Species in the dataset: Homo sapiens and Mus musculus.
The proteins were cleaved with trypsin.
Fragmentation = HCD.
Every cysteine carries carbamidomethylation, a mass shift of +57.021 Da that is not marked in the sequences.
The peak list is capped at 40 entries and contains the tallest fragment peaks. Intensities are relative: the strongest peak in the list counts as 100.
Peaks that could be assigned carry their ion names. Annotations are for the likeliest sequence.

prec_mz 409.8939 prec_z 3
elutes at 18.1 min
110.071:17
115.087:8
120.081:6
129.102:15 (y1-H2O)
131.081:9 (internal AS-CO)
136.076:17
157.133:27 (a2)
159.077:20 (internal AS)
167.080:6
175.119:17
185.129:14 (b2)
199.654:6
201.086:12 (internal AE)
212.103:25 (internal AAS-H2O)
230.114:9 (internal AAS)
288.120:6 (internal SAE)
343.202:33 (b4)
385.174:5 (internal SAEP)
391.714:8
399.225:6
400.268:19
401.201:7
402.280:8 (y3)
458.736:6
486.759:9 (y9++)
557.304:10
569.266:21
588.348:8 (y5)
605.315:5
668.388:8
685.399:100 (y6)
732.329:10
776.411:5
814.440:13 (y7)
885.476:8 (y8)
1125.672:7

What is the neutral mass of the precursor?
Applying (m/z − 1.00728) × 3 yields 1226.660 Da.

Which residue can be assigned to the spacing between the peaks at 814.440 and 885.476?
A difference of 71.036 is observed; it matches alanine (A), residue mass 71.037.

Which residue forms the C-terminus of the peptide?
K (lysine).

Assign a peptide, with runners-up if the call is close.
IAASAEPADRVK
Match confidence: 99%

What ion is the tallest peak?
For m/z 685.399, the assignment is y6: the last 6 residues (PADRVK), charge 1+.

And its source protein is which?
Dystonin (Dst, Q91ZU6, Mus musculus), residues 5390 to 5401.